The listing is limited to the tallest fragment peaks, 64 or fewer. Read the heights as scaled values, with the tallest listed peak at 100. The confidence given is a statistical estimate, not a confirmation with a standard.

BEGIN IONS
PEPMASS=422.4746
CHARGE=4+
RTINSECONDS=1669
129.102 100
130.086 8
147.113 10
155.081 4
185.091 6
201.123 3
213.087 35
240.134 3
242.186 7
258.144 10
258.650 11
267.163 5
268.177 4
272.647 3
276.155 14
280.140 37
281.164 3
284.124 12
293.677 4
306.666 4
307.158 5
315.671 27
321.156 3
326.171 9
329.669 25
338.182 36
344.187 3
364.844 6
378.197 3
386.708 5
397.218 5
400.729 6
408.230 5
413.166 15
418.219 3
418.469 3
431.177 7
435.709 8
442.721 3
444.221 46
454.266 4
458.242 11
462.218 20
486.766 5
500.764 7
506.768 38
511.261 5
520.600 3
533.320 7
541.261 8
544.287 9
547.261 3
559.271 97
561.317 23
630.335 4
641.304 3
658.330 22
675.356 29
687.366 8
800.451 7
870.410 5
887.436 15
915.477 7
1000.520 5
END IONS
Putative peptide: KREFNPDLKPGEEK
Probability correct: 99%
PTMs: none
Elemental formula: C74H119N21O24
Mass error: -2.6 ppm
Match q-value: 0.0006
Observed mass: 1685.869 Da
Stretches of unproven order: K1-F4, G11-E12
Fragment matches:
y1-H2O 129.10
y1-NH3 130.09
y1 147.11
int(PG) 155.08
int(PD-CO) 185.09
int(PD) 213.09
int(LK) 242.19
b6+++ 258.14
b2-NH3 268.18
b4-NH3++ 272.65
y2 276.16
y5++ 280.14
b4++ 281.16
int(PGE) 284.12
int(PDL) 326.17
b5-NH3++ 329.67
b5++ 338.18
y6++ 344.19
b6-NH3++ 378.20
b6++ 386.71
b3-NH3 397.22
y7++ 400.73
int(PGEE) 413.17
parent-NH3++++ 418.22
parent-NH3++++ isotope 418.47
b7-NH3++ 435.71
b7++ 444.22
int(PDLK) 454.27
y8++ 458.24
y4 462.22
b8++ 500.76
y9++ 506.77
a4 533.32
y5-H2O 541.26
b4-NH3 544.29
int(REFN) 547.26
y5 559.27
b4 561.32
b5-NH3 658.33
b5 675.36
y6 687.37
y7 800.45
b7-NH3 870.41
b7 887.44
y8 915.48
b8 1000.52

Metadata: Proteolytic enzyme: trypsin. Fragmentation was done with HCD.